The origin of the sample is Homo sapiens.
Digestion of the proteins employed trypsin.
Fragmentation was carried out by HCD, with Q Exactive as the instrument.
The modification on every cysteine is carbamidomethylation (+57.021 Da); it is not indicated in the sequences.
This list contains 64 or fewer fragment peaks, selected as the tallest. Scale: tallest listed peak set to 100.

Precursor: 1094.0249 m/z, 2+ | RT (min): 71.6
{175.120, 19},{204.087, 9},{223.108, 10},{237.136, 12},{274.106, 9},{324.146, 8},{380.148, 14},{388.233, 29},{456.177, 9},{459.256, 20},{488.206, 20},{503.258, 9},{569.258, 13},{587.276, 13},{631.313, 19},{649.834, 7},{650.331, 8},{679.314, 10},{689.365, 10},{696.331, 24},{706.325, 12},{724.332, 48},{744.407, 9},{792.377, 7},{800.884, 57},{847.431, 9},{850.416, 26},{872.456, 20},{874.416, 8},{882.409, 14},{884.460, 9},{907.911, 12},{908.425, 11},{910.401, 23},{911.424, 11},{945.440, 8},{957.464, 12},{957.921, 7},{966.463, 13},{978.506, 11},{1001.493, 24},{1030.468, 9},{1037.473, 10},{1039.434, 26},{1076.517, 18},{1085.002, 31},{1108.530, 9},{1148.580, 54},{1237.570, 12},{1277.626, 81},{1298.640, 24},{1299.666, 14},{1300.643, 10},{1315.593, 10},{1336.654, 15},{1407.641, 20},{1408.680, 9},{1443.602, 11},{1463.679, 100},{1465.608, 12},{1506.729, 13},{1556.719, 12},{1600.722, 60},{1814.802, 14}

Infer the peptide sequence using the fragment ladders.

At charge 2+, a precursor m/z of 1094.0249 gives a neutral mass of 2186.035 Da.

With water plus a proton (19.018) as the starting point, the y ladder from the C-terminus reads:
y1 175.120: +156.102 = R
y3 388.233: +213.113 = possibly G + R, or N + V (order not shown)
y4 503.258: +115.025 = D
y5 631.313: +128.055 = Q
y6 744.407: +113.094 = L/I
y7 872.456: +128.049 = Q
y8 1001.493: +129.037 = E
y9 1148.580: +147.087 = F
y10 1277.626: +129.046 = E
Spacing between the final y ion and MH+: 909.42 = a gap, not read here

b ladder (N-terminus first), start = proton (1.007):
b 274.106: +273.099 = possibly C(+57.02) + L/I, or S + W (order not shown)
b 488.206: +214.100 = possibly D + V (order not shown)
b 587.276: +99.070 = V
b 724.332: +137.056 = H
b 910.401: +186.069 = W
b 1039.434: +129.033 = E
b 1443.602: +404.168 = a gap, not read here

Combined: [273.099 Da][214.100 Da]VHWEFEQLQD[213.113 Da]R. These steps give only the mass of each gap. Read L as L or I.

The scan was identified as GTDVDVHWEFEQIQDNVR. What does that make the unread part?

273.099: GTD, 273.096 by calculation
214.100: VD, 214.095 by calculation
213.113: NV, 213.111 by calculation
The whole peptide comes to 2186.003 Da, against 2186.035 measured.

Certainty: 0.99
Interpreted peaks: 175.120 [y(1)], 237.136 [internal VH], 274.106 [b(3)], 324.146 [internal HW], 388.233 [y(3)], 488.206 [b(5)], 503.258 [y(4)], 569.258 [b(6)-H2O], 587.276 [b(6)], 631.313 [y(5)], 696.331 [a(7)], 706.325 [b(7)-H2O], 724.332 [b(7)], 744.407 [y(6)], 792.377 [y(12)-NH3^2], 800.884 [y(12)^2], 850.416 [y(13)^2], 872.456 [y(7)], 882.409 [a(8)], 907.911 [y(14)^2], 910.401 [b(8)], 957.464 [y(15)^2], 1001.493 [y(8)], 1039.434 [b(9)], 1085.002 [prec-H2O^2], 1148.580 [y(9)], 1277.626 [y(10)], 1443.602 [b(12)], 1463.679 [y(11)], 1556.719 [b(13)], 1600.722 [y(12)]